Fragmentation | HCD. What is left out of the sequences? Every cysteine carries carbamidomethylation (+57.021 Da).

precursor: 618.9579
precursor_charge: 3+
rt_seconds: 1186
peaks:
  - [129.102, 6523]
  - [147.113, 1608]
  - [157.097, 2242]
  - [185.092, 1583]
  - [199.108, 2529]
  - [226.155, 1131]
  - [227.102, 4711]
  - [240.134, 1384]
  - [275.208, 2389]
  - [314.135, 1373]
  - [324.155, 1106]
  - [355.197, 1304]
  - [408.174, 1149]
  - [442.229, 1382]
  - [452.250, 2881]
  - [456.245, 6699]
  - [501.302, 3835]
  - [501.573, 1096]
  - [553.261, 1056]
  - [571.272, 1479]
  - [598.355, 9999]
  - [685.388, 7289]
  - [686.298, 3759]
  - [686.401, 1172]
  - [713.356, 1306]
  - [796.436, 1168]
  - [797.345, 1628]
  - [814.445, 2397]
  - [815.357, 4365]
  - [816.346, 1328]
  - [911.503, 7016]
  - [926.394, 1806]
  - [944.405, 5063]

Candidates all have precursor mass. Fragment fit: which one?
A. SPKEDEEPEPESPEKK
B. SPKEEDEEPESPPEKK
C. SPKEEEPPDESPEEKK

Candidate B.

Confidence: 99%
Fragment annotation: 129.102 = y1-H2O; 147.113 = y1; 157.097 = b3++; 185.092 = b2; 199.108 = int. EP-CO; 226.155 = int. PK; 227.102 = int. EP; 275.208 = y2; 314.135 = int. PES; 324.155 = int. PPE; 355.197 = int. PKE; 408.174 = b7++; 442.229 = b4; 452.250 = int. PPEK; 456.245 = y8++; 501.302 = y4; 553.261 = b5-H2O; 571.272 = b5; 598.355 = y5; 685.388 = y6; 686.298 = b6